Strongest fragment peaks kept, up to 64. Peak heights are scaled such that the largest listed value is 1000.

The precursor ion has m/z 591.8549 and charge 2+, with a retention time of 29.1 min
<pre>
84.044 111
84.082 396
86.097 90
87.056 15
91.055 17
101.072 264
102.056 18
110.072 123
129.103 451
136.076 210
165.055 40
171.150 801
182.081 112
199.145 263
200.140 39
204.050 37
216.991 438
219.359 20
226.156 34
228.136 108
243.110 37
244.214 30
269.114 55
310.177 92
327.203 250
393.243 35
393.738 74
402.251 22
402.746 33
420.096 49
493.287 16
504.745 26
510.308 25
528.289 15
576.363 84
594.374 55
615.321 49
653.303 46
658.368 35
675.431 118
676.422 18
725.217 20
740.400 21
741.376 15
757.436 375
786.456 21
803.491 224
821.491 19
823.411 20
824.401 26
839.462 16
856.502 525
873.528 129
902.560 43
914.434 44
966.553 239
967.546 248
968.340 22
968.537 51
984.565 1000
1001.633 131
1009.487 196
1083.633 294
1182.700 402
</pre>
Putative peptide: VVQVYRKKY
Probability correct: 0.99
PTMs: none; Formula: C56H91N15O13; Monoisotopic mass: 1181.6921 Da; Precursor mass error: +2.7 ppm; Cleavages seen: 7 of 8; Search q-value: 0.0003; Neutral mass: 1181.695 Da; Order not shown by the fragments: R6-K7
Peak annotations: 84.04: Imm-Q-NH3 | 84.08: Imm-K-NH3 | 101.07: Imm-Q | 136.08: Imm-Y | 171.15: a2 | 182.08: y1 | 199.15: b2 | 200.14: VQ-CO internal | 228.14: VQ internal | 310.18: y2 | 327.20: b3 | 576.36: y4-H2O | 594.37: y4 | 757.44: y5 | 856.50: y6 | 873.53: b7 | 967.55: y7-NH3 | 984.57: y7 | 1001.63: b8 | 1083.63: y8 | 1182.70: prec

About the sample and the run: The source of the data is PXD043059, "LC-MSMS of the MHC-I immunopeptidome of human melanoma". Taxonomy: Homo sapiens. Sample details: extract: MHC class I immunoprecipitated peptides. No protease digestion was performed before the peptides were measured. Instrument | orbitrap.